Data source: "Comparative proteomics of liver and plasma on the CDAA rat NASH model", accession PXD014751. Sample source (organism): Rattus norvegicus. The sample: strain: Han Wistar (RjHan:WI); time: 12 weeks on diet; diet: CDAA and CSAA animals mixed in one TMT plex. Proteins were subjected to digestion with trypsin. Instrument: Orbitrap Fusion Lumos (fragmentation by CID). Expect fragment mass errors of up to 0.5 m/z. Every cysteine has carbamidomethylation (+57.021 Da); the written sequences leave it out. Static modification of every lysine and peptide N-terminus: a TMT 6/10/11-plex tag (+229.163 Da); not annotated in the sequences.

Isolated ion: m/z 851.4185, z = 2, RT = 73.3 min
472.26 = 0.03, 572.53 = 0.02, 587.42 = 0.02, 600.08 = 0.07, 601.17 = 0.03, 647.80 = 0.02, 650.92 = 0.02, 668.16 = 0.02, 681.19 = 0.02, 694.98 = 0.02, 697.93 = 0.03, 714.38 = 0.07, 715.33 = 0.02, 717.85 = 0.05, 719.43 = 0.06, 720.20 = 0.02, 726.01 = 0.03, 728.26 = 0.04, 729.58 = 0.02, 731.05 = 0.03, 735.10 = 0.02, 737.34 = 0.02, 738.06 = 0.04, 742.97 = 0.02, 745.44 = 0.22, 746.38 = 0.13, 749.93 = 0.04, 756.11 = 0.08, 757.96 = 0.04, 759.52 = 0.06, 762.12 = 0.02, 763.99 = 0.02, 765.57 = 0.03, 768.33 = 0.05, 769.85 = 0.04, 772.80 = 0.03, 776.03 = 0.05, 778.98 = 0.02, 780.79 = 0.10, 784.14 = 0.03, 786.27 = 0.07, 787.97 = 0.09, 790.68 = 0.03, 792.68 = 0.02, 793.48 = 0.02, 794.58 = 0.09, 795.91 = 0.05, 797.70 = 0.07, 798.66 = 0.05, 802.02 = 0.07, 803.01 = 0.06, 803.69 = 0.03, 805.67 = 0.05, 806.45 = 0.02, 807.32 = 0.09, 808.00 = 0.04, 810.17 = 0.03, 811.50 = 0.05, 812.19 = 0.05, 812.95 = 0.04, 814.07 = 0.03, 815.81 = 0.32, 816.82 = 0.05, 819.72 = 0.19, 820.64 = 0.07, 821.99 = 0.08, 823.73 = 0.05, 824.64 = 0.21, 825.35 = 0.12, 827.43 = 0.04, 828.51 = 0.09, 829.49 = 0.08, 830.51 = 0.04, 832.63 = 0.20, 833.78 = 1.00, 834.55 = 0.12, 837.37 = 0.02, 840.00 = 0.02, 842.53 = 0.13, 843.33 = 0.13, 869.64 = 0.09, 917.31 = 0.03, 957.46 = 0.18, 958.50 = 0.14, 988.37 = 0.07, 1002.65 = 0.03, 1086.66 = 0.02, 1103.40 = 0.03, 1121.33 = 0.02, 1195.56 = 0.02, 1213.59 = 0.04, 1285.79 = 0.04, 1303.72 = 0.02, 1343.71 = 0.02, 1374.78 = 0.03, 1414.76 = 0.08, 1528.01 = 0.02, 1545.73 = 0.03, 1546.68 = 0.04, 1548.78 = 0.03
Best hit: EIQNAGDQAQENR (prob. 0.99)
PTMs: only the fixed ones
Calculated mass: 1700.8281 Da
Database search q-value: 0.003
Source protein: Polymeric immunoglobulin receptor (Pigr, P15083)
Position in protein: 615-627
Organism: Rattus norvegicus
Measured neutral mass: 1700.822 Da
Stretches of unproven order: E1-I2, Q3-N4, G6-D7, Q8-R13
Identified fragments: y6 at 745.44, y8 at 917.31, y9 at 988.37, b2 at 472.26, b4 at 714.38, b7 at 957.46, y11-NH3 at 1213.59, b5-NH3 at 768.33, b6-H2O at 824.64, b6-NH3 at 825.35, b4 isotope at 715.33, y6 isotope at 746.38, b7 isotope at 958.50